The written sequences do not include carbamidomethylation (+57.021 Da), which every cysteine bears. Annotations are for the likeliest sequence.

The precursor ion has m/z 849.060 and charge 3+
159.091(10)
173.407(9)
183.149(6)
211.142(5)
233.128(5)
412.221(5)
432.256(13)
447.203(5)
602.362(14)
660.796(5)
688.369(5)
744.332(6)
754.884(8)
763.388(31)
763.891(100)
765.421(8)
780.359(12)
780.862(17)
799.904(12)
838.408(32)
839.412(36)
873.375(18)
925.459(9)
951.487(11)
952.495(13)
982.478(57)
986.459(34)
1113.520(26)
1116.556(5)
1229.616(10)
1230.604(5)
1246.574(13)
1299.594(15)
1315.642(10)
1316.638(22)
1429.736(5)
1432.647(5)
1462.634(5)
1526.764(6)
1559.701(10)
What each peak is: y4 432.26; y6 +GI 602.36; y7 +Y 765.42; y8 +C 925.46; y9 +G 982.48; y10 +M 1113.52; y11 +W 1299.59; y13 +PY 1559.70; y13++ 780.36; b7 744.33; b8 +E 873.38; b9 +L 986.46; b11 +PY 1246.57; b12 +W 1432.65; LP-CO internal 183.15; LP internal 211.14; PYW internal 447.20; imm. W 159.09; y13++ 13C 780.86
Call: FHSVSGEELPYWMGCYGIGVTR (prob. 99%)
Share of listed intensity explained: 46% | Neutral mass: 2544.158 Da

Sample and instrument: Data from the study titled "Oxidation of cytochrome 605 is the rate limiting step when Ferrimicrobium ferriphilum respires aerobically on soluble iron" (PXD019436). Derived from Ferrimicrobium acidiphilum DSM 19497. Conditions of this sample: strain: DSM 19497; material: cells. Protein cleavage by trypsin. The fragmentation method was HCD, and the measurements were made on Orbitrap Fusion.